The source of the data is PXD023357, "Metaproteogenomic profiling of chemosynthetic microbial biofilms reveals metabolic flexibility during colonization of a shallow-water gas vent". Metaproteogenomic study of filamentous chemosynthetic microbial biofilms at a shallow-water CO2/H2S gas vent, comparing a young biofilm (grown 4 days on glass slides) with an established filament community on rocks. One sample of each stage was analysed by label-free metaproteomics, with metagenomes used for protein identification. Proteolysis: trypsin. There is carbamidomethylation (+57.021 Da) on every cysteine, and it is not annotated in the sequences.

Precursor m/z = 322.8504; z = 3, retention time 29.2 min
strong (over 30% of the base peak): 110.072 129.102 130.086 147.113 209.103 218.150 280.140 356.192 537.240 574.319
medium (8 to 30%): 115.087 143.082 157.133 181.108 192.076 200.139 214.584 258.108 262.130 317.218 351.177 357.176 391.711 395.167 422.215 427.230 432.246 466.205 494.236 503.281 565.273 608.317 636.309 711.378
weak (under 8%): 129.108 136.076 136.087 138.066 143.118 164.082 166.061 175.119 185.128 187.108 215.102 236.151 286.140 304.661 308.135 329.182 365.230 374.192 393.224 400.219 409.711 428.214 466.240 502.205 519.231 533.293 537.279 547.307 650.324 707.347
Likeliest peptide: IAAHAADVAK
P(correct): 0.99
Formula: C42H71N13O13
Precursor mass error: -0.1 ppm
Matched intensity: 75%
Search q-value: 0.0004
Order taken from the database: none
Peak labels: 110.07: imm H | 115.09: int(AA-CO) | 129.10: y1-H2O | 130.09: y1-NH3 | 143.08: int(AA) | 147.11: y1 | 157.13: a2 | 181.11: int(AH-CO) | 185.13: b2 | 187.11: int(DV-CO) | 200.14: y2-H2O | 209.10: int(AH) | 215.10: int(DV) | 218.15: y2 | 258.11: int(AAD) | 280.14: int(AAH) | 286.14: int(ADV) | 317.22: y3 | 351.18: int(AAHA) | 356.19: y7++ | 357.18: int(AADV) | 365.23: a4 | 391.71: y8++ | 393.22: b4 | 395.17: int(HAAD) | 427.23: y9++ | 432.25: y4 | 503.28: y5 | 574.32: y6 | 650.32: b7 | 711.38: y7